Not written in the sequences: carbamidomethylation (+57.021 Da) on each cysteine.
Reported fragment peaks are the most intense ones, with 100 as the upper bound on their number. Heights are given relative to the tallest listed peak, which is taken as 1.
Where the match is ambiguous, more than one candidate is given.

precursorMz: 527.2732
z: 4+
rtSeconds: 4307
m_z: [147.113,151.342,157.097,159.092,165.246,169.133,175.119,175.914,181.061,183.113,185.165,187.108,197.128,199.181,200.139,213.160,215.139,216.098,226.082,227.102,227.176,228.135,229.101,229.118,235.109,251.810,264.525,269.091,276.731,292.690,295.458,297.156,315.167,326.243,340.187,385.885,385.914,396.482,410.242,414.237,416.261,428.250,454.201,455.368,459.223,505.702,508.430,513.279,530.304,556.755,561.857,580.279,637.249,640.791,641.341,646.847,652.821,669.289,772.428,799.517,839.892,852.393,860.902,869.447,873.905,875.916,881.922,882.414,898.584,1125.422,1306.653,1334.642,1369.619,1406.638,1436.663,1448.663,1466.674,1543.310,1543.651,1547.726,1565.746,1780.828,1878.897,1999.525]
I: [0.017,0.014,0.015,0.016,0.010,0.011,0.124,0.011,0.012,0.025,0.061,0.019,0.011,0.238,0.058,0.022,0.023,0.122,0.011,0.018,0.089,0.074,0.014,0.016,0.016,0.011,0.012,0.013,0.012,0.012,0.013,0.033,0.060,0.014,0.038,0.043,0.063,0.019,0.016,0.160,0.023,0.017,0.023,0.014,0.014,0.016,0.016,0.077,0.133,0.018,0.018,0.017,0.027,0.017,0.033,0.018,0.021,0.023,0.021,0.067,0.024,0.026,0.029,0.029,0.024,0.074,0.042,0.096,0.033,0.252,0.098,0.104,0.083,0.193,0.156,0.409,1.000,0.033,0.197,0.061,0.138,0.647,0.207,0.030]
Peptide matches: no reliable match

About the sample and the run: The digesting enzyme was trypsin. Instrument for these spectra: Q Exactive.